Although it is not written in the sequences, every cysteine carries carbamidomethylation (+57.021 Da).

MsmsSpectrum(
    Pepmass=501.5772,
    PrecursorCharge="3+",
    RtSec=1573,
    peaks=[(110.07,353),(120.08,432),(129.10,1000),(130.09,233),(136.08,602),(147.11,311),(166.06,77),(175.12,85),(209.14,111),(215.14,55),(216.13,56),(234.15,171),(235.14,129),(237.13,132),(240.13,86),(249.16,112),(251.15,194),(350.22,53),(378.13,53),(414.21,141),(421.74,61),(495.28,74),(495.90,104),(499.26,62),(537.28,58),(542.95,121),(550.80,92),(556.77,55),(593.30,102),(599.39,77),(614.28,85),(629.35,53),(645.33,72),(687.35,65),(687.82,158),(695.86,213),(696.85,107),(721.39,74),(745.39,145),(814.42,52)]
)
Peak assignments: 147.11 [y1] | 234.15 [y2] | 593.30 [y5] | 721.39 [y6] | 499.26 [y8^2] | 556.77 [y9^2] | 614.28 [y10^2] | 687.82 [y11^2] | 129.10 [y1-H2O] | 130.09 [y1-NH3] | 216.13 [y2-H2O] | 495.90 [precursor-NH3^3] | 378.13 [int FDD] | 120.08 [Imm-F]
Possible sequences:
1) KFDDFEKDMISK: 99%
PTMs: none; Theoretical neutral mass: 1501.7123 Da; Error: -1.7 ppm

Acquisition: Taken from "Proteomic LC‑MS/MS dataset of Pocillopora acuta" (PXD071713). Sampled organism(s): Pocillopora acuta. The sample: material: whole larvae (pool of 10); time: stage 4 settler. Proteins were proteolysed with trypsin. MS/MS on Q Exactive HF, fragmentation by HCD.